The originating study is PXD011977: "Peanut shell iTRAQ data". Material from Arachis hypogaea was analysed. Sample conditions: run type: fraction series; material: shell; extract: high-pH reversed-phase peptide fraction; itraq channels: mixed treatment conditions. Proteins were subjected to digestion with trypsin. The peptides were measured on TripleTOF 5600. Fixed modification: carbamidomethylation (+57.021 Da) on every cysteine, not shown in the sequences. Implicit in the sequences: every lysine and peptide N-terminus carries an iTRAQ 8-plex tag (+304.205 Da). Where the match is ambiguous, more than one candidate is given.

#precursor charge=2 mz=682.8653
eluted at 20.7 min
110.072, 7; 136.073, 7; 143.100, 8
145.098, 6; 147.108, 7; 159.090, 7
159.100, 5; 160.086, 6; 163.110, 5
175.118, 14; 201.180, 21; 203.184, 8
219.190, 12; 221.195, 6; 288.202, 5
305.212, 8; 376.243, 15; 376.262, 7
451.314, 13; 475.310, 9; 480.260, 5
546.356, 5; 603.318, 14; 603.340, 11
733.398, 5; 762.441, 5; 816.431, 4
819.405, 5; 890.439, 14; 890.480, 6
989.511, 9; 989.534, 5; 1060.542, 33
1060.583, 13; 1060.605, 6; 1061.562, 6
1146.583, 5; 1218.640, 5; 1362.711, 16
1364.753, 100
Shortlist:
1) AVATDEWLR (prob. 99%)
Molecular formula: C54[13C]7H97N16[15N]O18
Precursor error: -17.7 ppm
Share of listed intensity explained: 47%
Cleavages seen: 6 of 8
Protein match: NADH:ubiquinone reductase (non-electrogenic) (Ahy_A02g005816, A0A445E8H6)
Position in protein: 350-358
Annotation:
110.072, 7 [?]; 136.073, 7 [?]; 143.100, 8 [?]
145.098, 6 [?]; 147.108, 7 [?]; 159.090, 7 [immonium W]
159.100, 5 [?]; 160.086, 6 [?]; 163.110, 5 [?]
175.118, 14 [y1]; 201.180, 21 [?]; 203.184, 8 [?]
219.190, 12 [?]; 221.195, 6 [?]; 288.202, 5 [y2]
305.212, 8 [cleaved tag]; 376.243, 15 [b1]; 376.262, 7 [?]
451.314, 13 [?]; 475.310, 9 [b2]; 480.260, 5 [?]
546.356, 5 [b3]; 603.318, 14 [y4]; 603.340, 11 [?]
733.398, 5 [?]; 762.441, 5 [b5]; 816.431, 4 [?]
819.405, 5 [y6]; 890.439, 14 [y7]; 890.480, 6 [?]
989.511, 9 [y8]; 989.534, 5 [?]; 1060.542, 33 [?]
1060.583, 13 [?]; 1060.605, 6 [?]; 1061.562, 6 [?]
1146.583, 5 [?]; 1218.640, 5 [?]; 1362.711, 16 [?]
1364.753, 100 [precursor]